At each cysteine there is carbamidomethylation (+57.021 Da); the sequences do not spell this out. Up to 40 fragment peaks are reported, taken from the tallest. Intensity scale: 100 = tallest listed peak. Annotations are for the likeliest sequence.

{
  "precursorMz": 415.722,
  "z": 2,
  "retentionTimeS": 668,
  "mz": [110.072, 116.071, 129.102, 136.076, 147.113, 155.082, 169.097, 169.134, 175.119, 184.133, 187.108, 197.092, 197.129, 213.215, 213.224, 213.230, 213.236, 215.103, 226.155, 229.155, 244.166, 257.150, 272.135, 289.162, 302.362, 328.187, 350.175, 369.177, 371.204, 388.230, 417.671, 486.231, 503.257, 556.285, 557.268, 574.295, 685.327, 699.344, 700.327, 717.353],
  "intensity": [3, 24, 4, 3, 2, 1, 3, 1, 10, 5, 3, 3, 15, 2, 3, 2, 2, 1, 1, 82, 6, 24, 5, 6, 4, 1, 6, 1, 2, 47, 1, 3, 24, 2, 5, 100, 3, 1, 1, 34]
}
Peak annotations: {"y1": 175.119, "internal E[Methyl]A-CO": 187.108, "internal E[Methyl]A-H2O": 197.092, "internal E[Methyl]A": 215.103, "a2": 229.155, "b2": 257.150, "y2-NH3": 272.135, "y2": 289.162, "b3": 328.187, "y6-H2O++": 350.175, "y3-NH3": 371.204, "y3": 388.230, "y4-NH3": 486.231, "y4": 503.257, "y5-H2O": 556.285, "y5-NH3": 557.268, "y5": 574.295, "y6-H2O": 699.344, "y6-NH3": 700.327, "y6": 717.353}
ID: IE[Methyl]ADVNR (probable)
Modified residues: methylation on E2
Calculated mass: 829.4294 Da
Share of listed intensity explained: 80%
Bonds covered: 6 of 6
Observed mass: 829.429 Da
Order taken from the database: none

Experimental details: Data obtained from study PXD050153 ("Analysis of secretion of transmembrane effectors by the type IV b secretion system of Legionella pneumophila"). The material is from Legionella pneumophila. Proteins were proteolysed with trypsin. Acquisition: HCD on Q Exactive.